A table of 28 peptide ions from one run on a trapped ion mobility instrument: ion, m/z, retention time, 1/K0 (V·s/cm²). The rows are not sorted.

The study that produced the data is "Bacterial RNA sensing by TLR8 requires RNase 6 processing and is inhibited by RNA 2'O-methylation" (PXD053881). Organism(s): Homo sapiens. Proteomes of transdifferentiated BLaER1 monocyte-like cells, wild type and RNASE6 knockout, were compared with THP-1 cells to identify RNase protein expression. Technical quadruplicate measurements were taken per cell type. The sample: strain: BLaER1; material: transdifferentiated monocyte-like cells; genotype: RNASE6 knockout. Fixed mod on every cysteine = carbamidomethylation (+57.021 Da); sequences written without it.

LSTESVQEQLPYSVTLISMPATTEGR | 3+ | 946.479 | 84.4 min | 0.994
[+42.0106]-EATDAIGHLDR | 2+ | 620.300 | 31.4 min | 0.930
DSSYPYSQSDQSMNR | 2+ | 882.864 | 24.5 min | 1.069
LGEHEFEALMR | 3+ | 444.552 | 54.4 min | 0.759
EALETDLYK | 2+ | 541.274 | 35.1 min | 0.880
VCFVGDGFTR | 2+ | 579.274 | 48.4 min | 0.890
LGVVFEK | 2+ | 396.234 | 34.8 min | 0.741
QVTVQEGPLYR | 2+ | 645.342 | 34.0 min | 0.933
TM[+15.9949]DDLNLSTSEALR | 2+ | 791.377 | 48.3 min | 1.010
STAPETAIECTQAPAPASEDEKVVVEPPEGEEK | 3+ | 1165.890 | 54.7 min | 1.095
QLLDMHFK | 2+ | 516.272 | 45.7 min | 0.864
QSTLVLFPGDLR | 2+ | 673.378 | 74.0 min | 0.955
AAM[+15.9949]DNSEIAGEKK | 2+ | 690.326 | 6.1 min | 0.956
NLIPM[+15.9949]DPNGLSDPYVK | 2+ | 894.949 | 65.8 min | 1.099
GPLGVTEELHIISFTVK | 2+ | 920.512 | 81.3 min | 1.180
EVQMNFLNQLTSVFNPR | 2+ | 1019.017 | 92.5 min | 1.187
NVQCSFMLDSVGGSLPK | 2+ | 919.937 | 71.7 min | 1.134
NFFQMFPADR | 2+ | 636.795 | 75.4 min | 0.916
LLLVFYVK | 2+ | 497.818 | 58.8 min | 0.855
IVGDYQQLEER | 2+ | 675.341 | 35.6 min | 0.968
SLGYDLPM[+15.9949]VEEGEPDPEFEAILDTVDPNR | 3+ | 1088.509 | 94.0 min | 1.074
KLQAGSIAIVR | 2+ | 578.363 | 29.3 min | 0.901
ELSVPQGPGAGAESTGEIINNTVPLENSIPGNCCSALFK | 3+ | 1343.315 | 85.2 min | 1.298
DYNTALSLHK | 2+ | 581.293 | 27.3 min | 0.892
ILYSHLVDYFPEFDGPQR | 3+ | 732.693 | 81.7 min | 0.895
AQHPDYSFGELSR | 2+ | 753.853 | 36.5 min | 1.007
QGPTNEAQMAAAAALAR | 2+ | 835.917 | 55.2 min | 1.056
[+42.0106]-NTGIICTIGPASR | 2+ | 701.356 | 60.2 min | 0.971